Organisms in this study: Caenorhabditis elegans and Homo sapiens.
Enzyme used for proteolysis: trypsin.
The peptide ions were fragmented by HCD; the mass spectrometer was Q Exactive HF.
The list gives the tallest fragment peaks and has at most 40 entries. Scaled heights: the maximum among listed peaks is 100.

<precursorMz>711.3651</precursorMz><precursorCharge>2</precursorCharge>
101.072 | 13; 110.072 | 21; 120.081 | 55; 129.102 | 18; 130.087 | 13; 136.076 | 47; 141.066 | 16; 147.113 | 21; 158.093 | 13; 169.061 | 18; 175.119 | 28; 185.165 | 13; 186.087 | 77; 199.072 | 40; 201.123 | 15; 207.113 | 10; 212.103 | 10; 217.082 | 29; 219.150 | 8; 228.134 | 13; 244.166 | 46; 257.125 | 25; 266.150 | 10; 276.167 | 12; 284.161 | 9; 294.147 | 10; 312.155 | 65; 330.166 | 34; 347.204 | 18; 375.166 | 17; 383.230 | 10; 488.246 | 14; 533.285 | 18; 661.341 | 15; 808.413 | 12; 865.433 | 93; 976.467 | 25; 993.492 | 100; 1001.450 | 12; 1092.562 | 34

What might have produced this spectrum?
ESLVQGFQWATR (prob. 99%)

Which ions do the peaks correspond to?
| m/z | ion |
|---|---|
| 175.12 | y1 |
| 276.17 | y2 |
| 347.20 | y3 |
| 533.29 | y4 |
| 661.34 | y5 |
| 808.41 | y6 |
| 865.43 | y7 |
| 993.49 | y8 |
| 1092.56 | y9 |
| 217.08 | b2 |
| 330.17 | b3 |
| 158.09 | y1-NH3 |
| 976.47 | y8-NH3 |
| 488.25 | y8-H2O^2+ |
| 199.07 | b2-H2O |
| 312.16 | b3-H2O |
| 186.09 | int. QG |
| 201.12 | int. SL |
| 228.13 | int. VQ |
| 101.07 | Imm-Q |
| 120.08 | Imm-F |

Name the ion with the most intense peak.
That peak, m/z 993.492, is y8: the last 8 residues (QGFQWATR), charge 1+.